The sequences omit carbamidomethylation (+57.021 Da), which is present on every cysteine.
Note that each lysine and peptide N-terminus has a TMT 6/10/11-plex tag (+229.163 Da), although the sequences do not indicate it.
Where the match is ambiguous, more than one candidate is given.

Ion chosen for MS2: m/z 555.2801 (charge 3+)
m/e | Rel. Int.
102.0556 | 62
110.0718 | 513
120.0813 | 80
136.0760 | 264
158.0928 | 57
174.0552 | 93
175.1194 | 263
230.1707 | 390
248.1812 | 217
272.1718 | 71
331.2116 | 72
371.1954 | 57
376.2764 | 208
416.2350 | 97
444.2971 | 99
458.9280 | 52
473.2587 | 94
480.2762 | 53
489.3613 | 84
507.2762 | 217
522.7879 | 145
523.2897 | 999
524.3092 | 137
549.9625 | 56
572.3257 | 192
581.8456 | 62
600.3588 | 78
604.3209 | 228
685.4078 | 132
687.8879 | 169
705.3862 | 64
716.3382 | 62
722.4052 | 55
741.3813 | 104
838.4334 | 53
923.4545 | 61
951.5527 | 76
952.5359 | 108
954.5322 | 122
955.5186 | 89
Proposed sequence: YNPTW(diox)HCIVGR - 90%
Mods: dioxidation on W5
Chemical formula: C71[13C]4H111N20[15N]O20S
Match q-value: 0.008
Explained peaks:
immonium H	110.0718
immonium Y	136.0760
y1-NH3+	158.0928
y1+	175.1194
intact tag	230.1707
y3+	331.2116
y6++	371.1954
y4+	444.2971
b2+	507.2762
b3+	604.3209
b4+	705.3862
y6+	741.3813
b5+	923.4545

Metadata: Sample: Rattus norvegicus. Sample details: material: adenohypophysis; multiplexed conditions: negative control and GnRH (gonadorelin) treated. Proteins were digested with trypsin. Acquisition: HCD on Q Exactive HF.